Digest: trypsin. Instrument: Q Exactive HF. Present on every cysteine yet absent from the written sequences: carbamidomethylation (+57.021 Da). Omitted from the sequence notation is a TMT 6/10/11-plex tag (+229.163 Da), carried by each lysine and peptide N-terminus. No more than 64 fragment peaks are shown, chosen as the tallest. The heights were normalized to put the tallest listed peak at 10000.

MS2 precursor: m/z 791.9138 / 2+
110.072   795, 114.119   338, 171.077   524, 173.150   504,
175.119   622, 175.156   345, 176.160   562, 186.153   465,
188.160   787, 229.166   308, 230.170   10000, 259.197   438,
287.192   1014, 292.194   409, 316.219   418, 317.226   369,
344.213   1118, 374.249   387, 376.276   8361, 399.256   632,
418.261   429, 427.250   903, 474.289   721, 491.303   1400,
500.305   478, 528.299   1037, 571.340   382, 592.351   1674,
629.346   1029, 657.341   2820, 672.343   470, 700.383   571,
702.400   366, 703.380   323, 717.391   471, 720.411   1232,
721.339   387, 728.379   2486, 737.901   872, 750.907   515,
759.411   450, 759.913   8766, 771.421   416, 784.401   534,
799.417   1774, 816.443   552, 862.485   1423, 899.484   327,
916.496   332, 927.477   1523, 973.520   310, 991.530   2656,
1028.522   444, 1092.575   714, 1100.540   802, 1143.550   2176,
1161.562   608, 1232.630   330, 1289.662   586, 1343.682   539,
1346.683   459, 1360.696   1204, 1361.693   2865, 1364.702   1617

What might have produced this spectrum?
GGM[+15.9949]TEAAQTDK, 99%

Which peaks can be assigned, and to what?
intact tag at 230.17, a(1) at 259.20, b(1) at 287.19, a(2) at 316.22, b(2) at 344.21, y(1) at 376.28, b(3)-CH4SO at 427.25, y(2) at 491.30, b(4)-CH4SO at 528.30, y(3) at 592.35, b(5)-CH4SO at 657.34, y(4)-H2O at 702.40, y(4)-NH3 at 703.38, y(4) at 720.41, b(5) at 721.34, b(6)-CH4SO at 728.38, p-CH4SO++ at 759.91, b(7)-CH4SO at 799.42, y(6) at 862.49, b(8)-CH4SO at 927.48, y(7)-H2O at 973.52, y(7) at 991.53, b(9)-CH4SO at 1028.52, y(8) at 1092.58, b(10)-CH4SO at 1143.55, y(10)-CH4SO at 1232.63

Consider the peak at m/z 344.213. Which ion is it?
The peak at m/z 344.213 is b(2): the first 2 residues (GG), charge 1+.

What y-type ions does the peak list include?
y1, y2, y3, y4, y6, y7 and y8.

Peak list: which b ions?
b1, b2 and b5.